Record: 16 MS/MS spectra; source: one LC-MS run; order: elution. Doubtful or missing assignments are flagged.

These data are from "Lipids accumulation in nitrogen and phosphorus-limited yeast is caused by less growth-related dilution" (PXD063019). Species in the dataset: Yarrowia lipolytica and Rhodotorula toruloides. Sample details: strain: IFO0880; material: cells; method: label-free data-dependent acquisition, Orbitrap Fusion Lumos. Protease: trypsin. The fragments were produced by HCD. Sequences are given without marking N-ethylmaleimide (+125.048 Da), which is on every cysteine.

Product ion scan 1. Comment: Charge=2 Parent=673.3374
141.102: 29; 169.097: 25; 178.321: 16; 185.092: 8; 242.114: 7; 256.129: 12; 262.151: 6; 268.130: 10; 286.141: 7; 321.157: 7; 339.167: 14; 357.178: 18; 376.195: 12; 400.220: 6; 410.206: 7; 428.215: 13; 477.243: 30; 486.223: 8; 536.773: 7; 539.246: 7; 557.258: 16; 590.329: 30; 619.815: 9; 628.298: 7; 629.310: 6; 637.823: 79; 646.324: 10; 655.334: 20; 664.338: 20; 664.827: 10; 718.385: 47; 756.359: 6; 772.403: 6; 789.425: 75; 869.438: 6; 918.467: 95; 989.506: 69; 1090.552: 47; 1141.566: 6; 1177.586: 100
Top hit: APSTAEAQLTNSR
Est. probability: 0.99
Modifications: none
Precursor mass error: -2.3 ppm
Bonds covered: 11 of 12
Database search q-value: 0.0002
Neutral mass: 1344.660 Da
Labelled peaks:
mz,ion
262.151,y2
376.195,y3
477.243,y4
590.329,y5
718.385,y6
789.425,y7
918.467,y8
989.506,y9
1090.552,y10
1177.586,y11
637.823,y12^2
169.097,b2
256.129,b3
357.178,b4
428.215,b5
557.258,b6
628.298,b7
756.359,b8
869.438,b9
772.403,y7-17
536.773,y10-18^2
629.310,y12-17^2
339.167,b4-18
410.206,b5-18
539.246,b6-18
141.102,a2
400.220,a5
664.338,precursor-18^2
664.827,precursor-17^2
185.092,int PS
268.130,int PST-18
286.141,int PST
486.223,int PSTAE

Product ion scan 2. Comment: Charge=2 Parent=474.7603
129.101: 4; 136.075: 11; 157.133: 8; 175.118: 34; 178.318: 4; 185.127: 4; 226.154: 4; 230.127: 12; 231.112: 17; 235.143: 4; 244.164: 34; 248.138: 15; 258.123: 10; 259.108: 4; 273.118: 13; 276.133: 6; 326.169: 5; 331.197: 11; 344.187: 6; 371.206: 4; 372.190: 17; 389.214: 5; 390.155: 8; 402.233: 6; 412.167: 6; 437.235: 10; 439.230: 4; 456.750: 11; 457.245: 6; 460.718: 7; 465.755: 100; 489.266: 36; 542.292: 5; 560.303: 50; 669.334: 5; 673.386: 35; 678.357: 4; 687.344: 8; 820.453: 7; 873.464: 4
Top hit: QFLASASPK
Est. probability: 0.99
Modifications: none
Precursor mass error: -1.7 ppm
Bonds covered: 7 of 8
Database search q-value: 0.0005
Neutral mass: 947.506 Da
Labelled peaks:
mz,ion
244.164,y2
331.197,y3
402.233,y4
489.266,y5
560.303,y6
673.386,y7
820.453,y8
276.133,b2
389.214,b3
129.101,y1-18
226.154,y2-18
542.292,y6-18
258.123,b2-18
259.108,b2-17
371.206,b3-18
372.190,b3-17
687.344,b7-18
248.138,a2
465.755,precursor-18^2
157.133,int LA-28
185.127,int LA

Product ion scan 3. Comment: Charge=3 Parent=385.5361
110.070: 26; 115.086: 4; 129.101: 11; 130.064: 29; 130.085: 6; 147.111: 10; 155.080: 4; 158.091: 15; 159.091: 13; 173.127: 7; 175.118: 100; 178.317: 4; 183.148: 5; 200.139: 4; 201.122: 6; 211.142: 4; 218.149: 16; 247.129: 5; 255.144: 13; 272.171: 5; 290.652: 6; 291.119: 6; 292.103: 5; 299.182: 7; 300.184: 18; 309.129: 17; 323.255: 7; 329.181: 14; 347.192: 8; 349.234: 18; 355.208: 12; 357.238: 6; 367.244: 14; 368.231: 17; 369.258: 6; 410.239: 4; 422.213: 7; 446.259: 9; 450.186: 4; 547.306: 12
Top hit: GNHIWTVEAK
Est. probability: 0.99
Modifications: none
Precursor mass error: -1.3 ppm
Bonds covered: 7 of 9
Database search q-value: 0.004
Neutral mass: 1153.586 Da
Labelled peaks:
mz,ion
147.111,y1
218.149,y2
347.192,y3
446.259,y4
547.306,y5
309.129,b3
422.213,b4
129.101,y1-18
130.085,y1-17
200.139,y2-18
201.122,y2-17
329.181,y3-18
291.119,b3-18
292.103,b3-17
110.070,H immonium
159.091,W immonium

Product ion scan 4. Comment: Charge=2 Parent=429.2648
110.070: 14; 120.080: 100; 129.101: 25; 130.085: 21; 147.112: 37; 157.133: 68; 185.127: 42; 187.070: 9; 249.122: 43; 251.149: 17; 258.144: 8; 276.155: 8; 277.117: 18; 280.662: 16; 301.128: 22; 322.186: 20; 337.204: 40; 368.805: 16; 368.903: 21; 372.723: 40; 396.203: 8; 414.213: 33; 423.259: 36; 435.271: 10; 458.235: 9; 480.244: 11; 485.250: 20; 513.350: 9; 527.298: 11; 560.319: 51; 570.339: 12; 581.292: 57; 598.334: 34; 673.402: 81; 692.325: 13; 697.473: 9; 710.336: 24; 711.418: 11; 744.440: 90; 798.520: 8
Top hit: LALHYLK
Est. probability: 0.98
Modifications: none
Precursor mass error: -2.4 ppm
Bonds covered: 6 of 6
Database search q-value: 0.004
Neutral mass: 856.515 Da
Labelled peaks:
mz,ion
147.112,y1
423.259,y3
560.319,y4
280.662,y4^2
673.402,y5
337.204,y5^2
744.440,y6
372.723,y6^2
185.127,b2
435.271,b4
598.334,b5
711.418,b6
129.101,y1-18
130.085,y1-17
157.133,a2
570.339,a5
251.149,int LH
301.128,int HY
322.186,int ALH
414.213,int LHY
485.250,int ALHY
527.298,int LHYL
110.070,H immonium

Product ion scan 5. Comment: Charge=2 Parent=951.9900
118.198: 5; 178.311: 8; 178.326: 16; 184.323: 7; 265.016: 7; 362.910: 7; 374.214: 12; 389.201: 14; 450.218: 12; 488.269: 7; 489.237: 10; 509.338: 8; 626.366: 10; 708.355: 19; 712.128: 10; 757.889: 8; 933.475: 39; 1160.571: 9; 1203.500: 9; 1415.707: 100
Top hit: SSTLVPSASSASTTPAPSVR
Est. probability: 0.60
Neutral mass: 1901.965 Da
Labelled peaks:
mz,ion
1415.707,y15
708.355,y15^2
757.889,y16^2
389.201,b4
488.269,b5

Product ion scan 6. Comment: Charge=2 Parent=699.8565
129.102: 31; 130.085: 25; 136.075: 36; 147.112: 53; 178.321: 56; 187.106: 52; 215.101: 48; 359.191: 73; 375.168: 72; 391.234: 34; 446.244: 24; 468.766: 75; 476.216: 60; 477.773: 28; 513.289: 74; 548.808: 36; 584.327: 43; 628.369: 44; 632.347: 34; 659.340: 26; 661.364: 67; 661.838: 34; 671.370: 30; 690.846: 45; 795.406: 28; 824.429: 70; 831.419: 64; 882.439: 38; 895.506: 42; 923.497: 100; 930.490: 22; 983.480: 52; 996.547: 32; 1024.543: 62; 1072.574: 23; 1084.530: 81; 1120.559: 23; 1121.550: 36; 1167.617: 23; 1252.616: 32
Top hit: RYIVEYVTCK
Est. probability: 0.99
Modifications: only the fixed ones
Precursor mass error: -2.1 ppm
Bonds covered: 5 of 9
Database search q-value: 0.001
Neutral mass: 1397.698 Da
Labelled peaks:
mz,ion
147.112,y1
375.168,y2
476.216,y3
661.364,b5
824.429,b6
923.497,b7
1024.543,b8
129.102,y1-18
130.085,y1-17
895.506,a7
996.547,a8
690.846,precursor-18^2
136.075,Y immonium

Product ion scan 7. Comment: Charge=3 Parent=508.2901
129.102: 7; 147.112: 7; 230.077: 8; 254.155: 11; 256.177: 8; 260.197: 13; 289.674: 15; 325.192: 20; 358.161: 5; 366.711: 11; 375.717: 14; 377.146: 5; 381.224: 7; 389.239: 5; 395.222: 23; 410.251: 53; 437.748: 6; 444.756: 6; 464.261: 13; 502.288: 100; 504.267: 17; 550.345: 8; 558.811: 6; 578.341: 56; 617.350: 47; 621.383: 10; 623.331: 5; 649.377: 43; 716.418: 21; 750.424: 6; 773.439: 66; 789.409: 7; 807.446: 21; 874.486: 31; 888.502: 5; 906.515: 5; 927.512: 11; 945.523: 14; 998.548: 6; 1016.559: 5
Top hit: RVPGPAATGVIDELK
Est. probability: 0.99
Modifications: none
Precursor mass error: -2.0 ppm
Bonds covered: 12 of 14
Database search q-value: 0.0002
Protein's organism: Rhodotorula toruloides
Neutral mass: 1521.848 Da
Labelled peaks:
mz,ion
147.112,y1
260.197,y2
389.239,y3
504.267,y4
617.350,y5
716.418,y6
773.439,y7
874.486,y8
437.748,y8^2
945.523,y9
1016.559,y10
256.177,b2
410.251,b4
254.155,b5^2
578.341,b6
289.674,b6^2
649.377,b7
325.192,b7^2
750.424,b8
375.717,b8^2
807.446,b9
906.515,b10
129.102,y1-18
927.512,y9-18
464.261,y9-18^2
998.548,y10-18
366.711,b8-18^2
395.222,b9-18^2
888.502,b10-18
444.756,b10-18^2
558.811,b12-18^2
623.331,b13-18^2
550.345,a6
621.383,a7
502.288,precursor-18^3
358.161,int IDE

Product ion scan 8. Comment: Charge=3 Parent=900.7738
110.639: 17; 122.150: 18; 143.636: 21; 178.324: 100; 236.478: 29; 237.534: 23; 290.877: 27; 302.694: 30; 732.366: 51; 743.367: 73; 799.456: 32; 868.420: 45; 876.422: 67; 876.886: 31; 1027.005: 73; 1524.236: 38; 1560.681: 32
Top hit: SSTAISTPAGASPSPGPSSLAGSPEPAYR
Est. probability: 0.60
Neutral mass: 2699.300 Da
Labelled peaks:
mz,ion
732.366,y6
876.422,y8
743.367,y15^2
1027.005,y22^2

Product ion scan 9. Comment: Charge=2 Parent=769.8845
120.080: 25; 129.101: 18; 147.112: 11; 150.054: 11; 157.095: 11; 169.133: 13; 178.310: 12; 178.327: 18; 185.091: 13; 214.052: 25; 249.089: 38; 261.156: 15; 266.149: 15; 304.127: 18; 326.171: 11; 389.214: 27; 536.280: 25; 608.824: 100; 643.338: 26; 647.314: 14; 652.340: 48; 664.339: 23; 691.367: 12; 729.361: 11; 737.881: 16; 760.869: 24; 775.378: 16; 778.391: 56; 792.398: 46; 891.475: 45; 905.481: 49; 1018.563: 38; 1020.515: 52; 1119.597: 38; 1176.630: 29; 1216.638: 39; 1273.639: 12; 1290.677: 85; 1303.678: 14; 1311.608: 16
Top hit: TM(+15.99)NGTLLQQFGANK
Est. probability: 0.99
Modifications: oxidation on M2
Precursor mass error: -0.9 ppm
Bonds covered: 10 of 13
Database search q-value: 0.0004
Neutral mass: 1537.754 Da
Labelled peaks:
mz,ion
147.112,y1
261.156,y2
389.214,y4
536.280,y5
664.339,y6
792.398,y7
905.481,y8
1018.563,y9
1176.630,y11
1290.677,y12
249.089,b2
129.101,y1-18
647.314,y6-17
775.378,y7-17
1273.639,y12-17
185.091,b2-64
729.361,b7-18
737.881,precursor-64^2
760.869,precursor-18^2
120.080,F immonium

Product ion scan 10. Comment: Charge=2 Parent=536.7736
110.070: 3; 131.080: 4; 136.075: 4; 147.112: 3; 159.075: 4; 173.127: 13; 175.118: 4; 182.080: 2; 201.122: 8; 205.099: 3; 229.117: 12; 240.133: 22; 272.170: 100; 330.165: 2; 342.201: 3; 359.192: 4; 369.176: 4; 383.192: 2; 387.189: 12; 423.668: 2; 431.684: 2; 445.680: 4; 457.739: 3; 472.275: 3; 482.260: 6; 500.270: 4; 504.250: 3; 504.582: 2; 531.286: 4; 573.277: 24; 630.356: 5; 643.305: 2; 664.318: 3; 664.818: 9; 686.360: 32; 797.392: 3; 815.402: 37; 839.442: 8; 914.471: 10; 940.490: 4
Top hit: GTVELWDPR
Est. probability: 0.99
Modifications: none
Precursor mass error: -2.1 ppm
Bonds covered: 6 of 8
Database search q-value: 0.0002
Neutral mass: 1071.533 Da
Labelled peaks:
mz,ion
175.118,y1
272.170,y2
573.277,y4
815.402,y6
914.471,y7
457.739,y7^2
159.075,b2
387.189,b4
500.270,b5
797.392,y6-18
240.133,b3-18
369.176,b4-18
482.260,b5-18
131.080,a2
359.192,a4
472.275,a5
173.127,int TV-28
201.122,int TV
229.117,int VE
330.165,int TVE
342.201,int VEL

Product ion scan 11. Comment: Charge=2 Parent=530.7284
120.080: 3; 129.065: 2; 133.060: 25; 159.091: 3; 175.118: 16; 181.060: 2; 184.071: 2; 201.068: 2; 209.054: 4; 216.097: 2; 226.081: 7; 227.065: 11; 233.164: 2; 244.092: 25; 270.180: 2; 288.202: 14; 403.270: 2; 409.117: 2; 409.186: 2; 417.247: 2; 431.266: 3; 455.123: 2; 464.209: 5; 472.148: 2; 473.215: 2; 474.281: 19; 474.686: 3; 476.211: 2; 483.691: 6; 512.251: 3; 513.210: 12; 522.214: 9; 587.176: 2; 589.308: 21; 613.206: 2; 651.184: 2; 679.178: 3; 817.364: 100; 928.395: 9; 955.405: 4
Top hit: DQCDWIR
Est. probability: 0.99
Modifications: only the fixed ones
Precursor mass error: -2.0 ppm
Bonds covered: 6 of 6
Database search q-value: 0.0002
Neutral mass: 1059.442 Da
Labelled peaks:
mz,ion
175.118,y1
288.202,y2
474.281,y3
589.308,y4
817.364,y5
409.186,y5^2
473.215,y6^2
244.092,b2
472.148,b3
587.176,b4
928.395,y6-17
464.209,y6-18^2
226.081,b2-18
227.065,b2-17
455.123,b3-17
216.097,a2
522.214,precursor-17^2
159.091,W immonium

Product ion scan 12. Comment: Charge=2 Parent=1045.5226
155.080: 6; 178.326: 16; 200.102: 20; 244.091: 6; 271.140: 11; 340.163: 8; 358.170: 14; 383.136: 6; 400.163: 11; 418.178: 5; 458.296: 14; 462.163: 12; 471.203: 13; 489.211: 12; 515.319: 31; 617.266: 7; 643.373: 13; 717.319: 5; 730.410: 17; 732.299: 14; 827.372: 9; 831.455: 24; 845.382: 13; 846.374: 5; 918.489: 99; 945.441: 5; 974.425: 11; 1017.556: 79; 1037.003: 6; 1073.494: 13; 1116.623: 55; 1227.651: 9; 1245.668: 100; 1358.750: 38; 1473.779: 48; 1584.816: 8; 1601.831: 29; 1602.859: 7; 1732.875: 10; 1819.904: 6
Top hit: GAAASMQDIEVVSTSQGPTIK
Est. probability: 0.99
Modifications: none
Precursor mass error: -2.6 ppm
Bonds covered: 15 of 20
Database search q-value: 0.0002
Neutral mass: 2089.031 Da
Labelled peaks:
mz,ion
458.296,y4
515.319,y5
643.373,y6
730.410,y7
831.455,y8
918.489,y9
1017.556,y10
1116.623,y11
1245.668,y12
1358.750,y13
1473.779,y14
1601.831,y15
1732.875,y16
1819.904,y17
200.102,b3
271.140,b4
358.170,b5
489.211,b6
617.266,b7
732.299,b8
845.382,b9
974.425,b10
1073.494,b11
1227.651,y12-18
1584.816,y15-17
340.163,b5-18
471.203,b6-18
827.372,b9-18
1037.003,precursor-17^2
155.080,int GP
244.091,int QD
418.178,int ASMQ
462.163,int SMQD

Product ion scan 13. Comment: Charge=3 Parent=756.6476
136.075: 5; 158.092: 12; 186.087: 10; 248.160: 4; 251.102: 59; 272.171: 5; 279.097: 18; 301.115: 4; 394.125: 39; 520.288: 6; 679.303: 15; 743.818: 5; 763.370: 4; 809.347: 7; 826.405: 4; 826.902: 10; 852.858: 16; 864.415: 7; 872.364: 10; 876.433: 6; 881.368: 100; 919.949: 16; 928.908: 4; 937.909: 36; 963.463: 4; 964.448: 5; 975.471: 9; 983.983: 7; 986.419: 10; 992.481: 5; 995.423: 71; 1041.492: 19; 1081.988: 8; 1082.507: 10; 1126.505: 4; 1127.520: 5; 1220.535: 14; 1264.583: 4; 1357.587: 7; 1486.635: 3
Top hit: DYDLGSMEHCQTNEFTPR
Est. probability: 0.99
Modifications: only the fixed ones
Precursor mass error: -2.2 ppm
Bonds covered: 13 of 17
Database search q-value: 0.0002
Neutral mass: 2266.921 Da
Labelled peaks:
mz,ion
272.171,y2
520.288,y4
763.370,y6
864.415,y7
992.481,y8
1220.535,y9
1357.587,y10
679.303,y10^2
1486.635,y11
743.818,y11^2
809.347,y12^2
852.858,y13^2
881.368,y14^2
937.909,y15^2
995.423,y16^2
279.097,b2
394.125,b3
158.092,y1-17
872.364,y14-18^2
928.908,y15-18^2
986.419,y16-18^2
251.102,a2
136.075,Y immonium

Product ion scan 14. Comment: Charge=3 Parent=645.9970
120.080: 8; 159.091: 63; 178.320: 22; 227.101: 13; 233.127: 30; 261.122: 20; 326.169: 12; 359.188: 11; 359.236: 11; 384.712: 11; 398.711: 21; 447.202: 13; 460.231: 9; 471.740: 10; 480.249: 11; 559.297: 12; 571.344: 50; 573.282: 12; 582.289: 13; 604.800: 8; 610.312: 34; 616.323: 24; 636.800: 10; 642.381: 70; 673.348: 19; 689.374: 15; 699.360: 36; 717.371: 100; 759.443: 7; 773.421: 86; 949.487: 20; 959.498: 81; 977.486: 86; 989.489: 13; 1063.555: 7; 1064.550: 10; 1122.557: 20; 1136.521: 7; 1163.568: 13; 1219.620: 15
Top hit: RATMVGTPYWMAPEVVK
Est. probability: 0.99
Modifications: none
Precursor mass error: -2.8 ppm
Bonds covered: 9 of 16
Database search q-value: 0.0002
Neutral mass: 1934.969 Da
Labelled peaks:
mz,ion
571.344,y5
642.381,y6
773.421,y7
959.498,y8
480.249,y8^2
1122.557,y9
1219.620,y10
610.312,y10^2
460.231,b4
559.297,b5
616.323,b6
717.371,b7
359.188,b7^2
977.486,b9
1163.568,b10
582.289,b10^2
471.740,y8-17^2
699.360,b7-18
398.711,b8-18^2
573.282,b10-18^2
689.374,a7
949.487,a9
227.101,int PE
233.127,int PY-28
261.122,int PY
326.169,int PEV
447.202,int PYW
159.091,W immonium

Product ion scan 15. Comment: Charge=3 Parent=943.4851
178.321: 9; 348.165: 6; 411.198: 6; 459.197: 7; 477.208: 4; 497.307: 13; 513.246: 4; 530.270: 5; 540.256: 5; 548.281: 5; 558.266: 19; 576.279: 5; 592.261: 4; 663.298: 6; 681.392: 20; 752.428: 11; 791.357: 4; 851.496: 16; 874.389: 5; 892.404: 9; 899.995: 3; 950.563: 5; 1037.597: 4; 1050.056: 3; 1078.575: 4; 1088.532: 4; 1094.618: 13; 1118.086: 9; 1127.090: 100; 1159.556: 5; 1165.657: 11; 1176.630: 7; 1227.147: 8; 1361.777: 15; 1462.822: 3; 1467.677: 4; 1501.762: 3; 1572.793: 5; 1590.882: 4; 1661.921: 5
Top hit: GGGGFTVPGGWGHAGATPVAGSVVAPSPGPVK
Est. probability: 0.99
Modifications: none
Precursor mass error: -2.5 ppm
Bonds covered: 17 of 31
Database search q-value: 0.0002
Neutral mass: 2827.433 Da
Labelled peaks:
mz,ion
497.307,y5
681.392,y7
752.428,y8
851.496,y9
950.563,y10
1037.597,y11
1094.618,y12
1165.657,y13
1361.777,y15
1462.822,y16
1590.882,y18
1661.921,y19
899.995,y20^2
1050.056,y23^2
1127.090,y25^2
1176.630,y26^2
1227.147,y27^2
477.208,b6
576.279,b7
1467.677,b17
1118.086,y25-18^2
459.197,b6-18
558.266,b7-18
548.281,a7
592.261,int PGGWGH

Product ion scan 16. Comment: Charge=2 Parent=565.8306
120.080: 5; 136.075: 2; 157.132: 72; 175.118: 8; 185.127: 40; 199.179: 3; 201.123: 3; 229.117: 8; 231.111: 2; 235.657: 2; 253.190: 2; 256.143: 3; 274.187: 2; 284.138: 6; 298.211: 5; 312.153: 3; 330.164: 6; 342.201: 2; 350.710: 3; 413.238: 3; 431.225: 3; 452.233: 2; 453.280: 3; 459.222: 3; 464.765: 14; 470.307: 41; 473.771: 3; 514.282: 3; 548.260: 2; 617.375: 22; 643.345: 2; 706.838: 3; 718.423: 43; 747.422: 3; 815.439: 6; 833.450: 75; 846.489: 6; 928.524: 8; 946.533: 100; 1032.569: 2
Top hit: AILDTFPVVR
Est. probability: 0.99
Modifications: none
Precursor mass error: -2.6 ppm
Bonds covered: 7 of 9
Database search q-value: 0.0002
Neutral mass: 1129.647 Da
Labelled peaks:
mz,ion
175.118,y1
274.187,y2
470.307,y4
617.375,y5
718.423,y6
833.450,y7
946.533,y8
473.771,y8^2
185.127,b2
298.211,b3
413.238,b4
514.282,b5
453.280,y4-17
350.710,y6-18^2
815.439,y7-18
928.524,y8-18
464.765,y8-18^2
643.345,b6-18
157.132,a2
201.123,int LD-28
229.117,int LD
312.153,int LDT-18
330.164,int LDT
342.201,int ILD
120.080,F immonium